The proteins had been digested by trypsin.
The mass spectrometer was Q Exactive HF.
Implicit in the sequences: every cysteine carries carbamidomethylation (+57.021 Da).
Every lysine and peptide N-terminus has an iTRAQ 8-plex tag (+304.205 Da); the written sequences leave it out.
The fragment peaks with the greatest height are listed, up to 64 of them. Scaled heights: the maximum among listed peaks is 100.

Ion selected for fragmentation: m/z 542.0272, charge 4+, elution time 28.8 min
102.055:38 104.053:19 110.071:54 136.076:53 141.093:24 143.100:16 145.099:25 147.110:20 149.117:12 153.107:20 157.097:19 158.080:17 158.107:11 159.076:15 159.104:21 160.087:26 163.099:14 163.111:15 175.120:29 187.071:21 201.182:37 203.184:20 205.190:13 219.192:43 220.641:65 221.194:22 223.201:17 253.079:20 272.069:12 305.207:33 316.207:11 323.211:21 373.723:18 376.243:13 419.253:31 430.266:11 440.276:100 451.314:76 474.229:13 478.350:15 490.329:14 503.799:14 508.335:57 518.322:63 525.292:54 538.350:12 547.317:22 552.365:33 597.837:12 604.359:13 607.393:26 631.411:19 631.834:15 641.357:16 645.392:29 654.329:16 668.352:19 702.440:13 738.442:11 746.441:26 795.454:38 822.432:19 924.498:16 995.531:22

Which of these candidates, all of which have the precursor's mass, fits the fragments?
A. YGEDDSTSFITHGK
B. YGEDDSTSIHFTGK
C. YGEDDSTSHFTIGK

YGEDDSTSFITHGK, candidate A.

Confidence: very strong, 99%
What each peak is: 451.314 y1, 508.335 y2, 645.392 y3, 746.441 y4, 373.723 y4^2, 430.266 y5^2, 503.799 y6^2, 547.317 y7^2, 597.837 y8^2, 641.357 y9^2, 525.292 b2, 654.329 b3, 440.276 a1, 102.055 imm. E, 110.071 imm. H, 136.076 imm. Y, 305.207 whole tag